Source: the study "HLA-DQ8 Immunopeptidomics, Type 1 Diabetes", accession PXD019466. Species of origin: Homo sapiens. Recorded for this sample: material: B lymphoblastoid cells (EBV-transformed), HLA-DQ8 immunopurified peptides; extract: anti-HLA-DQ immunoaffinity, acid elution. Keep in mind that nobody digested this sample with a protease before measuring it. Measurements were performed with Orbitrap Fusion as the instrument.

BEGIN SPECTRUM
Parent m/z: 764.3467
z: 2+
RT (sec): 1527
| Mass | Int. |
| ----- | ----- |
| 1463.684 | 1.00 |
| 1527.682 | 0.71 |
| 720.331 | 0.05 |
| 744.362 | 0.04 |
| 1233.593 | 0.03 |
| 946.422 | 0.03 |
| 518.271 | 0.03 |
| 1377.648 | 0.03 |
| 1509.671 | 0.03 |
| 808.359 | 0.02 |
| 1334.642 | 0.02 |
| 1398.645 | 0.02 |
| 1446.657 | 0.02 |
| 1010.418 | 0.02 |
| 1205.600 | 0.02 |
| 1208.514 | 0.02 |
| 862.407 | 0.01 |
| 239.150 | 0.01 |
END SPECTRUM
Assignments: 239.150 (b2-NH3); 518.271 (b4); 720.331 (b6); 744.362 (y7-CH4SO); 808.359 (y7); 862.407 (b8); 946.422 (y9-CH4SO); 1010.418 (y9); 1205.600 (a11); 1208.514 (y11-CH4SO); 1233.593 (b11); 1527.682 (prec)
Peptide matches:
1. VRFDSDAASQRM[Oxidation]E (confidence 0.90)
Modified residues: oxidation on M12; Theoretical neutral mass: 1526.6784 Da; Precursor mass error: +0.3 ppm; Share of listed intensity explained: 47%; Cleavages seen: 4 of 12; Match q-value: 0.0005; Protein match: HLA class I histocompatibility antigen, A alpha chain (HLA-A, P04439); Protein positions: 58-70; Measured neutral mass: 1526.679 Da; Residues the ladder does not order: V1-D4, S5-D6, S9-R11, M12-E13